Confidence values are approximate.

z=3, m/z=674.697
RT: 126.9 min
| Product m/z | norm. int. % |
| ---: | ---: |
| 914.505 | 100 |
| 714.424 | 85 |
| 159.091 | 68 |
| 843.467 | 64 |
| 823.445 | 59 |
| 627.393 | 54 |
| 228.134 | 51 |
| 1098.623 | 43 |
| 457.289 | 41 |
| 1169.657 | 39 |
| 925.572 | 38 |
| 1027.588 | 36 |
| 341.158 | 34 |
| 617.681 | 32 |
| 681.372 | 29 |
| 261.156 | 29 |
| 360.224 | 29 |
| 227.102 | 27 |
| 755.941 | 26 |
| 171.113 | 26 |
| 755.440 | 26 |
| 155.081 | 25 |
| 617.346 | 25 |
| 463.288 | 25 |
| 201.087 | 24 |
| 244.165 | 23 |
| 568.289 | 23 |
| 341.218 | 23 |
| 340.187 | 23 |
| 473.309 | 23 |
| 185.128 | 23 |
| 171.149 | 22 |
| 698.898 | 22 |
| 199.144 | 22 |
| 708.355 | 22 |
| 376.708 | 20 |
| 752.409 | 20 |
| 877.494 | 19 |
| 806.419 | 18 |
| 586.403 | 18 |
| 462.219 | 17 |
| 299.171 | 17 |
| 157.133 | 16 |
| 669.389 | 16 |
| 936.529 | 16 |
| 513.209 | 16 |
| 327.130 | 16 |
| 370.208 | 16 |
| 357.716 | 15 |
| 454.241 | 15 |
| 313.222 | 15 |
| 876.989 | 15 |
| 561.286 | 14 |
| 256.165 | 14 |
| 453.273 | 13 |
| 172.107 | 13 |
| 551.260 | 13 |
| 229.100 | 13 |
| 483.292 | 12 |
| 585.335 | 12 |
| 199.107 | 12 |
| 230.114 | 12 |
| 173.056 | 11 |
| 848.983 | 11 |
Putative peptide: GDPGWLNLAAIAESGLGRPK
Est. probability: 99%
Modifications: none | Elemental formula: C90H144N26O27 | Theoretical neutral mass: 2021.0694 Da | Share of listed intensity explained: 66% | Cleavages seen: 14 of 19 | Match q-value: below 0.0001 | Protein match: TPR/sulfotransferase domain protein (SPO2903, Q5LPE5) | Organism: Ruegeria pomeroyi | Measured neutral mass: 2021.069 Da | Order not shown by the fragments: G1-D2, N7-L8, G15-L16, G17-R18, P19-K20
Peak labels:
244.165,y2+ +PK
457.289,y4+ +GR
627.393,y6+ +GL
714.424,y7+ +S
357.716,y7++
843.467,y8+ +E
914.505,y9+ +A
1027.588,y10+ +I
1098.623,y11+ +A
1169.657,y12+ +A
585.335,y12++
698.898,y14++ +NL
755.440,y15++ +L
876.989,y17++ +GW
617.346,y18+++ +P
173.056,b2+ +GD
327.130,b4+ +PG
513.209,b5+ +W
155.081,internal-PG
157.133,internal-LA-CO
171.113,internal-GL
185.128,internal-LA
201.087,internal-AE
228.134,internal-LN
256.165,internal-LAA
299.171,internal-NLA
341.158,internal-PGW
341.218,internal-LNL
370.208,internal-NLAA
454.241,internal-PGWL
568.289,internal-PGWLN
681.372,internal-PGWLNL
159.091,imm. W
617.681,y18+++ iso1
755.941,y15++ iso1
877.494,y17++ iso1

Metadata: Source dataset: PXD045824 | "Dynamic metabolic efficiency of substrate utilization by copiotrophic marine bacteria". Species listed for the study: Alteromonas macleodii and Ruegeria pomeroyi DSS-3. Proteolysis was carried out with trypsin. Spectra were acquired on Orbitrap Fusion.